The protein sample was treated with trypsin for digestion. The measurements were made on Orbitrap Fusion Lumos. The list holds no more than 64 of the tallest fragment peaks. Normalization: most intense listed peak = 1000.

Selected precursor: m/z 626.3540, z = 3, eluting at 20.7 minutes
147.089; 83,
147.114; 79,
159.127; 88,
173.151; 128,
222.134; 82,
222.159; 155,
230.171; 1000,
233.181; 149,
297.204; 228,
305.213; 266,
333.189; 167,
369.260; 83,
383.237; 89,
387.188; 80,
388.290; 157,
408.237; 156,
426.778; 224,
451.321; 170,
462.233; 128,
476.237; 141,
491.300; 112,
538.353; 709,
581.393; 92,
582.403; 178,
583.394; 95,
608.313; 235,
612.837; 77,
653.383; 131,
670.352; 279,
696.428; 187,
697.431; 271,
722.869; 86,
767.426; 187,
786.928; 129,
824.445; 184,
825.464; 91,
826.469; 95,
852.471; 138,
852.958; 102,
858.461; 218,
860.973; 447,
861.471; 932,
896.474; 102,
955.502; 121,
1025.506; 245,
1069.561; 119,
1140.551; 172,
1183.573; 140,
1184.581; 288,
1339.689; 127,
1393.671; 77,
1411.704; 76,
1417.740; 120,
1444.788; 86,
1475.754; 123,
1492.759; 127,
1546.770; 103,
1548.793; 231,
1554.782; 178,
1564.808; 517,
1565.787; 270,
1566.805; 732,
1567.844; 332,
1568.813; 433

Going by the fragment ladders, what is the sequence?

The precursor appears at m/z 626.3540 with charge 3+; its neutral mass is 1876.040 Da.

y fragments, read from the C-terminus, starting with one water and one proton (19.018):
y1 451.321: +432.303 = K(+304.21)
y2 538.353: +87.032 = S
y3 653.383: +115.030 = D
y4 767.426: +114.043 = N
y5 896.474: +129.048 = E
y6 1025.506: +129.032 = E
y7 1140.551: +115.045 = D
How far from the last y ion to MH+? 736.50 = K(+304.21) with the terminal +304.21

Peptide: (+304.21)-K(+304.21)DEENDSK(+304.21) | calculated mass: 1876.036 Da.

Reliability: near certain
Labelled peaks: y1+ = 451.321, y2+ = 538.353, y3+ = 653.383, y4+ = 767.426, y5+ = 896.474, y6+ = 1025.506, y7+ = 1140.551, b1++ = 369.260, b2++ = 426.778, b3++ = 491.300, b5++ = 612.837, b6+ = 1339.689, b6++ = 670.352, whole tag = 305.213